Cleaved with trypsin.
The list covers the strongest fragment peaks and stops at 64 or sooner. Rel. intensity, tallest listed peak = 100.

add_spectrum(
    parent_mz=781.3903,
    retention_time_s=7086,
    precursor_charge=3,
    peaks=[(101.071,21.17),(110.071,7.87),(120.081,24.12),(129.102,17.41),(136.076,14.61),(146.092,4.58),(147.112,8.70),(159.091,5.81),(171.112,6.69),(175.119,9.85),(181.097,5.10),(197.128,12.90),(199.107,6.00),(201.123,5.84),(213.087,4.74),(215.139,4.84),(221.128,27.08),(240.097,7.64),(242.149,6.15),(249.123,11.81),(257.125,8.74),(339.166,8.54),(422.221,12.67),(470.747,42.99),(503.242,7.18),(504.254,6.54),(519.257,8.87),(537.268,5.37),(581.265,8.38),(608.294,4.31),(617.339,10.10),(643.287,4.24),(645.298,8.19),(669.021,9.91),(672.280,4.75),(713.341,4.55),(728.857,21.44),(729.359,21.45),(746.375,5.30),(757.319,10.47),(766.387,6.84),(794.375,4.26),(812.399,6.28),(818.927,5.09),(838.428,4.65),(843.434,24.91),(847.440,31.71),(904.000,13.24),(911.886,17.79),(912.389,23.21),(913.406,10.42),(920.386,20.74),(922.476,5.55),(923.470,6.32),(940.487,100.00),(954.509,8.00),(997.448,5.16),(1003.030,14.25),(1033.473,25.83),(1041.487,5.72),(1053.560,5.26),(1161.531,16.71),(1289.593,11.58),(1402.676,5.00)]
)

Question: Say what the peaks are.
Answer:
y1: 147.112
y4: 504.254
y5: 617.339
y6: 746.375
y7: 843.434
y7^2: 422.221
y8: 940.487
y8^2: 470.747
b2: 249.123
b6: 643.287
b7: 757.319
b8: 920.386
b9: 1033.473
b10: 1161.531
b10^2: 581.265
b11: 1289.593
b11^2: 645.298
b12: 1402.676
y1-H2O: 129.102
y6-NH3: 729.359
y8-H2O: 922.476
a2: 221.128
int. IG: 171.112
int. LQ: 242.149
int. QQ: 257.125
int. NYLQ: 519.257
imm(Q): 101.071
imm(H): 110.071
imm(F): 120.081
imm(Y): 136.076
imm(W): 159.091

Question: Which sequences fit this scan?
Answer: TFAADHNYLQQLPPEIGNWK
Reliability: 99%

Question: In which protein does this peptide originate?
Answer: Erbin (Erbin, Q80TH2), residues 326 to 345.